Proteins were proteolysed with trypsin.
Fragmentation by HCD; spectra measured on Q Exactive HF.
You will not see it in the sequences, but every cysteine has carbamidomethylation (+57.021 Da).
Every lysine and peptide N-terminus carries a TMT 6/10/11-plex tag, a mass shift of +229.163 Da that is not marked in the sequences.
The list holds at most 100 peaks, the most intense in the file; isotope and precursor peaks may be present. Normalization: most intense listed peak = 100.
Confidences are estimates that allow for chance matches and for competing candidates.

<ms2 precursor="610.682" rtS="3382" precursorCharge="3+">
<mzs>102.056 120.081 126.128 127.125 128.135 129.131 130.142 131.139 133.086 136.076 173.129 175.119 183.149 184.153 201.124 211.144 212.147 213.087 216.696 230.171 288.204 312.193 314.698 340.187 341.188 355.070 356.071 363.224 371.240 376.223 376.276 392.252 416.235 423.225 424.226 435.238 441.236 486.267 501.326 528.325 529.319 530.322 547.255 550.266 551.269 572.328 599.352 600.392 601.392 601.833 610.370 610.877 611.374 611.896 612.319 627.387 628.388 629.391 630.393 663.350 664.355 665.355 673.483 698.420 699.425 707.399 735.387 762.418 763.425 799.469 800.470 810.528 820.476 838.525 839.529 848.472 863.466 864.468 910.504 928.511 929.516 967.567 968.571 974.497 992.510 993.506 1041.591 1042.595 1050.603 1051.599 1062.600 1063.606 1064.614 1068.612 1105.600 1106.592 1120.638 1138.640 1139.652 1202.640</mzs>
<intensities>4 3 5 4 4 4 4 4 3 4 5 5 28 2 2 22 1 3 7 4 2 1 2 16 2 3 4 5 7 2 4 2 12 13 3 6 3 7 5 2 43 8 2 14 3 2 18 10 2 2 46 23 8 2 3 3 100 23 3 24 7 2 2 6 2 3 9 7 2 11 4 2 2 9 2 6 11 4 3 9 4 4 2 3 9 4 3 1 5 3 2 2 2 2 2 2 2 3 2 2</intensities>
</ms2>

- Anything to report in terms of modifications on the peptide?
  Yes. Mods: oxidation on M12.

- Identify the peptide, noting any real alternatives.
  1. GELVPLETVLDM(ox)LR 0.99

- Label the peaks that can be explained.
  102.056 -> imm(E) | 126.128 -> reporter ion | 127.125 -> reporter ion | 128.135 -> reporter ion | 129.131 -> reporter ion | 130.142 -> reporter ion | 131.139 -> reporter ion | 173.129 -> internal TV-CO | 175.119 -> y1 | 183.149 -> internal PL-CO | 184.153 -> internal PL-CO isotope | 201.124 -> internal TV | 211.144 -> internal PL | 212.147 -> internal PL isotope | 230.171 -> whole tag | 288.204 -> y2 | 340.187 -> internal PLE | 341.188 -> internal PLE isotope | 371.240 -> y3-CH4SO | 416.235 -> b2 | 435.238 -> y3 | 441.236 -> internal PLET | 486.267 -> y4-CH4SO | 501.326 -> a3 | 529.319 -> b3 | 530.322 -> b3 isotope | 550.266 -> y4 | 551.269 -> y4 isotope | 599.352 -> y5-CH4SO | 600.392 -> a4 | 601.392 -> a4 isotope | 628.388 -> b4 | 629.391 -> b4 isotope | 630.393 -> b4 2nd isotope | 663.350 -> y5 | 664.355 -> y5 isotope | 665.355 -> y5 2nd isotope | 698.420 -> y6-CH4SO | 699.425 -> y6-CH4SO isotope | 762.418 -> y6 | 763.425 -> y6 isotope | 799.469 -> y7-CH4SO | 800.470 -> y7-CH4SO isotope | 810.528 -> a6 | 838.525 -> b6 | 839.529 -> b6 isotope | 863.466 -> y7 | 864.468 -> y7 isotope | 928.511 -> y8-CH4SO | 929.516 -> y8-CH4SO isotope | 967.567 -> b7 | 968.571 -> b7 isotope | 974.497 -> y8-H2O | 992.510 -> y8 | 993.506 -> y8 isotope | 1041.591 -> y9-CH4SO | 1042.595 -> y9-CH4SO isotope | 1050.603 -> b8-H2O | 1051.599 -> b8-H2O isotope | 1068.612 -> b8 | 1105.600 -> y9 | 1202.640 -> y10

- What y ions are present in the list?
  y1, y2, y3, y4, y5, y6, y7, y8, y9 and y10.

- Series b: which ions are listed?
  b2, b3, b4, b6, b7 and b8.